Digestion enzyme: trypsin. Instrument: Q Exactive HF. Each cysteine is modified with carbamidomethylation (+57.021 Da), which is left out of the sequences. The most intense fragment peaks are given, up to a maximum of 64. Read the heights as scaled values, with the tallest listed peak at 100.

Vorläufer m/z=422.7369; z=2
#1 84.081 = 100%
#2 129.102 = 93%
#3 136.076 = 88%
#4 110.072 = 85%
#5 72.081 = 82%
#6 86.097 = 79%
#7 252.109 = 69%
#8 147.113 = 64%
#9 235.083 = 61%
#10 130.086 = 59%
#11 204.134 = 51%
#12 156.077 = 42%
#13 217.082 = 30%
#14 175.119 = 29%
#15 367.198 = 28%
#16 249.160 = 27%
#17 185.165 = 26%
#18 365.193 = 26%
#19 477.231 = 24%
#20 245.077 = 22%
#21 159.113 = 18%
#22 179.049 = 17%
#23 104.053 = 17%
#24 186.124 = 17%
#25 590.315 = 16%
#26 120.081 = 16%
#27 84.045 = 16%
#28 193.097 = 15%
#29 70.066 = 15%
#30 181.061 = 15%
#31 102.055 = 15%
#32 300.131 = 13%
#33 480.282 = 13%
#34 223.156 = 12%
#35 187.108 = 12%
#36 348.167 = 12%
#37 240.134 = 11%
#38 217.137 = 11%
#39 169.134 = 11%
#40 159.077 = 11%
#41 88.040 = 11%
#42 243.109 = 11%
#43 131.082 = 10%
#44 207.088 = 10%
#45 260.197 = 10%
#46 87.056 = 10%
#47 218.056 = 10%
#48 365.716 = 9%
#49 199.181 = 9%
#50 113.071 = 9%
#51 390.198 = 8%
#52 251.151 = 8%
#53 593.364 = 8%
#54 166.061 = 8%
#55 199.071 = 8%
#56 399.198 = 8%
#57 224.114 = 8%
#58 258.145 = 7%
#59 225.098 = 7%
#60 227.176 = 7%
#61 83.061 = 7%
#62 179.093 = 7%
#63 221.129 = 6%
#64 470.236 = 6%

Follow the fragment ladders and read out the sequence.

The precursor's neutral mass is 843.459 Da, given m/z 422.7369 and charge 2+.

From the C-terminus, the y series, with water plus one proton (19.018) as its origin:
y1 147.113: +128.095 = K
y2 204.134: +57.021 = G
y3 367.198: +163.064 = Y
y4 480.282: +113.084 = L/I
y5 593.364: +113.082 = L/I
Going from the last y ion to the whole peptide (MH+): 251.10 = a gap that could be H + N

b series, N-terminal end first, starting from the mass of a proton (1.007):
b2 252.109: +251.102 = a gap that could be H + N
b3 365.193: +113.084 = L/I

That gives <gap 251.102>LLYGK; these steps do not settle the rest. Any L could be I.

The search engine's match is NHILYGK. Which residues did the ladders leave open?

Gap 251.102 -> NH (251.102)
Whole peptide: calculated 843.460 Da, measured 843.459.

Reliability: high, 99%
Fragment ions:
- 84.08: Imm-K-17
- 129.10: y1-18
- 136.08: Imm-Y
- 110.07: Imm-H
- 86.10: Imm-L/I
- 252.11: b2
- 147.11: y1
- 235.08: b2-17
- 130.09: y1-17
- 204.13: y2
- 367.20: y3
- 365.19: b3
- 186.12: y2-18
- 480.28: y4
- 223.16: int HI-28
- 187.11: y2-17
- 348.17: b3-17
- 87.06: a1
- 365.72: y6(2+)
- 199.18: int IL-28
- 251.15: int HI
- 593.36: y5
- 224.11: a2
- 227.18: int IL